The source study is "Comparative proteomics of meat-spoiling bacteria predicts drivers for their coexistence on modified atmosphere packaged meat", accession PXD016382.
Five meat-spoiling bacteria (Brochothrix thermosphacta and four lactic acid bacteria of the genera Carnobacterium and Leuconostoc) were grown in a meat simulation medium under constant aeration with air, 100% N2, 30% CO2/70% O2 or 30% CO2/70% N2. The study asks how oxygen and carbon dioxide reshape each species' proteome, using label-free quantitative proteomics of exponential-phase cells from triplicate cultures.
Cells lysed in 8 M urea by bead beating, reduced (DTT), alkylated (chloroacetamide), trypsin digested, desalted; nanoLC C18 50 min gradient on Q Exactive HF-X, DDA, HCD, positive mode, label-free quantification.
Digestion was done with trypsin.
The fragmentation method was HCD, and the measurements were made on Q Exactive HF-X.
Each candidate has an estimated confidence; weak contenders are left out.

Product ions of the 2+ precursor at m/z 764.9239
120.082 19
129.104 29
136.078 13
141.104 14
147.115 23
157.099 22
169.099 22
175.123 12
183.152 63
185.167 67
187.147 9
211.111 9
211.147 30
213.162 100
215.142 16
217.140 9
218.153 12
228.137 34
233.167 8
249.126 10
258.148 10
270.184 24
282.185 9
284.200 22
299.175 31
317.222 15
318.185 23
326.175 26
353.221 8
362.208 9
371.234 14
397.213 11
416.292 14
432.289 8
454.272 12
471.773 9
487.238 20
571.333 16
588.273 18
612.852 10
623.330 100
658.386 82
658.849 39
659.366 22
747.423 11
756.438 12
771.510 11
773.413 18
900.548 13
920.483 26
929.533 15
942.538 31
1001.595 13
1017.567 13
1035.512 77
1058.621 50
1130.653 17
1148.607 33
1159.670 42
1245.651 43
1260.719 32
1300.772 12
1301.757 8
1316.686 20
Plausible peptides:
* LVAPIDFDPETLAK (0.99)
PTMs: none | Theoretical neutral mass: 1527.8185 Da | Precursor mass error: +9.7 ppm | Intensity explained: 60% | Cleavages seen: 10 of 13 | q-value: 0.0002 | Protein match: Histidinol-phosphatase (hisJ, A0A9Q3T0C0) | Position in protein: 132-145 | Organism: Leuconostoc gasicomitatum | Measured neutral mass: 1527.833 Da | Order taken from the database: L1-V2, P9-E10, T11-L12
Peak annotations:
120.08: imm. F
129.10: y1-H2O
141.10: int. AP-CO
147.12: y1
169.10: int. AP
183.15: int. PI-CO
185.17: a2
187.15: int. TL-CO
211.15: int. PI
213.16: b2
215.14: int. TL
218.15: y2
282.19: int. API
284.20: b3
326.18: int. PID
397.21: int. APID
432.29: y4
588.27: int. PIDFD
623.33: y11^2
658.39: y6
658.85: y12^2
756.44: b7
773.41: y7
920.48: y8
1035.51: y9
1148.61: y10
1245.65: y11
1316.69: y12
Another precursor seems to contribute: GVLTTGTEIEIVGLK (2+, m/z 765.45): b2 157.10, b3 270.18, y3 317.22, b4 371.23, y4 416.29, y7 771.51, y8 900.55, y9 1001.60, y10 1058.62, y11 1159.67, y12 1260.72